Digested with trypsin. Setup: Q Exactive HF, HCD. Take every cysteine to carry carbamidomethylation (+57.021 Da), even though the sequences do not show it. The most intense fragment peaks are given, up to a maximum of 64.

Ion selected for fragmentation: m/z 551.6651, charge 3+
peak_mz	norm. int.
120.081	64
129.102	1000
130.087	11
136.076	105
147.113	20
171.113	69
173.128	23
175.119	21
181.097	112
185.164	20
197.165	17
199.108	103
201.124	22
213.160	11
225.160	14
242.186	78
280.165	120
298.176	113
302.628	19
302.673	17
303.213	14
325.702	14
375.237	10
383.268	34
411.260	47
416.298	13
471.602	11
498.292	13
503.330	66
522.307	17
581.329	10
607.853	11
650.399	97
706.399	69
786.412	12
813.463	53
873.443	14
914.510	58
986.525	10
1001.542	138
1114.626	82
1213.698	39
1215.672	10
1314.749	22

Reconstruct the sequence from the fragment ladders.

With m/z 551.6651 and charge 3+, the precursor has a neutral mass of 1651.973 Da.

y ions, from the C-terminus, starting at water plus a proton (19.018):
y1 147.113: +128.095 = K
y2 303.213: +156.100 = R
y3 416.298: +113.085 = L/I
y4 503.330: +87.032 = S
y5 650.399: +147.069 = F
y6 813.463: +163.064 = Y
y7 914.510: +101.047 = T
y8 1001.542: +87.032 = S
y9 1114.626: +113.084 = L/I
y10 1213.698: +99.072 = V
y11 1314.749: +101.051 = T
From the final y ion to the whole peptide (MH+): 338.23 = an unread stretch

From these steps alone: [338.23]TVLSTYFSLRK. Leu and Ile weigh the same, so both are written L.

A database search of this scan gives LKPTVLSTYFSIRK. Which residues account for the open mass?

LKP weighs 338.232, for the gap of 338.23.
Peptide mass: 1651.966 Da (calculated).

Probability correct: 99%
Annotation: 129.102: y1-H2O, 1001.542: y8, 280.165: int(PTV-H2O), 298.176: int(PTV), 136.076: imm. Y, 650.399: y5, 1114.626: y9, 242.186: b2, 706.399: y12++, 503.330: y4, 120.081: imm. F, 914.510: y7, 813.463: y6, 411.260: int(PTVL), 1213.698: y10, 1314.749: y11, 147.113: y1, 225.160: b2-NH3, 303.213: y2, 325.702: y5++, 416.298: y3, 498.292: int(PTVLS), 130.087: y1-NH3